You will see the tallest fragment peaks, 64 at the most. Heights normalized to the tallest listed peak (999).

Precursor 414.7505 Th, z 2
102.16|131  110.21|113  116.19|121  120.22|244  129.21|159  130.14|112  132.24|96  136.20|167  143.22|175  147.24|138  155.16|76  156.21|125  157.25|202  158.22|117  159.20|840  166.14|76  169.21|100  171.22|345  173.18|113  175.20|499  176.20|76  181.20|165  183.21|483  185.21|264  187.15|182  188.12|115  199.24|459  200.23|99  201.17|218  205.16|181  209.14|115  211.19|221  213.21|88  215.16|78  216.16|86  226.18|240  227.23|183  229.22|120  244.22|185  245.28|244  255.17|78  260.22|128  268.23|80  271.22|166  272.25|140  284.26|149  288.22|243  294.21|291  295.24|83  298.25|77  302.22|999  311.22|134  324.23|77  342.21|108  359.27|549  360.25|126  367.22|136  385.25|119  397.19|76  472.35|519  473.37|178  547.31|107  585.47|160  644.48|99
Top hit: ENILALR (0.95)
PTMs: none | Formula: C36H65N11O11 | Calculated mass: 827.4865 Da | Error: -0.1 ppm | Matched intensity: 25% | Measured neutral mass: 827.486 Da | Residues whose order the peaks leave open: E1-N2
Matched peaks: 102.16: a1, 175.20: y1, 216.16: a2, 226.18: b2-H2O, 244.22: b2, 271.22: y2-NH3, 288.22: y2, 342.21: y3-NH3, 359.27: y3, 360.25: y3 M+1, 472.35: y4, 473.37: y4 M+1, 585.47: y5

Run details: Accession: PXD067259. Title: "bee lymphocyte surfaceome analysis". organism=Apis mellifera. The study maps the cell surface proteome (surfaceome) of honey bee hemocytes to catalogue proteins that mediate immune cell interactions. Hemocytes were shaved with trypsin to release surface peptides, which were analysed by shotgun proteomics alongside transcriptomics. Experimental condition: material: hemocytes; extract: cell-surface tryptic shaving peptides. The sample was digested using trypsin. Spectra were recorded on Orbitrap Exploris 240 using HCD fragmentation. Fragment masses are of low resolution, good to about 0.5 m/z.